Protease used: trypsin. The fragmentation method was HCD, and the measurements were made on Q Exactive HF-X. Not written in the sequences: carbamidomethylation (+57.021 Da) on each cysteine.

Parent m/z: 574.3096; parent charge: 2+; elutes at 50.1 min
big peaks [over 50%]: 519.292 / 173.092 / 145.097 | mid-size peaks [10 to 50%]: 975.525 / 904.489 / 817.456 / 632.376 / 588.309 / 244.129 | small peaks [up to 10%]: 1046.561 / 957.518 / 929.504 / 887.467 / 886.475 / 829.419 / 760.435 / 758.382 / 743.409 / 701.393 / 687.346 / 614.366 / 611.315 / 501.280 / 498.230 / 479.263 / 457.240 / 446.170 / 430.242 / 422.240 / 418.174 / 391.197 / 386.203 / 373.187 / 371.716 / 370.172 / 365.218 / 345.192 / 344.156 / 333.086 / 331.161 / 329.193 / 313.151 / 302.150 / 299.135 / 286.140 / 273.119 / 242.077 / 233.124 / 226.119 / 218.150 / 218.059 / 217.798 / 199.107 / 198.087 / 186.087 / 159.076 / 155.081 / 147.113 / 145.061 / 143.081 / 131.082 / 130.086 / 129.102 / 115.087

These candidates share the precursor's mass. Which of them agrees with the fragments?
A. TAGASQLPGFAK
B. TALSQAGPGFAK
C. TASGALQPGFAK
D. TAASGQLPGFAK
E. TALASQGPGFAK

D - TAASGQLPGFAK.

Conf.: 0.99
Annotation: 115.087: internal AA-CO, 129.102: y1-H2O+, 130.086: y1-NH3+, 131.082: internal AS-CO, 143.081: internal AA, 145.061: internal SG, 145.097: a2+, 147.113: y1+, 155.081: b2-H2O+, 159.076: internal AS, 173.092: b2+, 186.087: internal GQ, 218.150: y2+, 226.119: b3-H2O+, 244.129: b3+, 273.119: internal SGQ, 302.150: internal PGF, 313.151: b4-H2O+, 331.161: b4+, 344.156: internal ASGQ, 365.218: y3+, 370.172: b5-H2O+, 373.187: internal PGFA, 386.203: internal SGQL, 422.240: y4+, 479.263: y10-H2O++, 498.230: b6-H2O+, 519.292: y5+, 611.315: b7-H2O+, 632.376: y6+, 743.409: y7-NH3+, 760.435: y7+, 817.456: y8+, 886.475: y9-H2O+, 887.467: y9-NH3+, 904.489: y9+, 957.518: y10-H2O+, 975.525: y10+, 1046.561: y11+
Probable co-eluting peptide: GCDLLSATPGR (2+), giving 218.059: b2+, 329.193: y3+, 333.086: b3+, 430.242: y4+, 446.170: b4+, 501.280: y5+, 588.309: y6+, 701.393: y7+, 929.504: y9+